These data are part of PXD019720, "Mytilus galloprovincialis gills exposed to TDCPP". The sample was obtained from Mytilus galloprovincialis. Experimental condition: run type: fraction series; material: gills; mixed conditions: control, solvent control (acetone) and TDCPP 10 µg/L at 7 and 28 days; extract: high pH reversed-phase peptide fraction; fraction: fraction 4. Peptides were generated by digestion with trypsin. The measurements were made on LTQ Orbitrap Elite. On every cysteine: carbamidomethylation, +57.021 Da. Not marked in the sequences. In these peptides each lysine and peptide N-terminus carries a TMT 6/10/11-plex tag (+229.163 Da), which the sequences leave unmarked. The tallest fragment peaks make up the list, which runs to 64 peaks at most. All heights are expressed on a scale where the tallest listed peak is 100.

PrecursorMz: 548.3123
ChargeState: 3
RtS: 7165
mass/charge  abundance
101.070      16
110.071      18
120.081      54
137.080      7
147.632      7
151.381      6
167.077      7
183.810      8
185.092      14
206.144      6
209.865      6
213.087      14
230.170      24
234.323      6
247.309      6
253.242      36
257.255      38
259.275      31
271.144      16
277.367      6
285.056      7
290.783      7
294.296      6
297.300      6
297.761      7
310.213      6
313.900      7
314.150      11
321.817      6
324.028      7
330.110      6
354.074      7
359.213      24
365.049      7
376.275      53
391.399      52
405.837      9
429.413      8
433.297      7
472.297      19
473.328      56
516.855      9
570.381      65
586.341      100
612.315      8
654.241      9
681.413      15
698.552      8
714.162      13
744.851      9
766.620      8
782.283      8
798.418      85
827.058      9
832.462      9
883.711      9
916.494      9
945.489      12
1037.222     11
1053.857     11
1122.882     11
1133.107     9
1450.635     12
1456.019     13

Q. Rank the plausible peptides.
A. ELNPDFQPPK
Certainty: 99%
Not ruled out: none close

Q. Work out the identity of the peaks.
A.
* 101.070 = imm. Q
* 120.081 = imm. F
* 185.092 = internal PD-CO
* 213.087 = internal PD
* 230.170 = whole tag
* 359.213 = b1
* 376.275 = y1
* 472.297 = b2
* 473.328 = y2
* 570.381 = y3
* 586.341 = b3
* 681.413 = y4-NH3
* 798.418 = b5
* 945.489 = b6

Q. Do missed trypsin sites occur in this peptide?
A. No missed cleavages.

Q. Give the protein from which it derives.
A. asparagine--tRNA ligase (MGAL_10B090850, A0A8B6FKR8), residues 154 to 163.

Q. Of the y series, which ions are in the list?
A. y1, y2 and y3.

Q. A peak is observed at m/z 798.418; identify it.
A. Ion: b5. m/z: 798.418. Corresponds to the first 5 residues (ELNPD), charge 1+.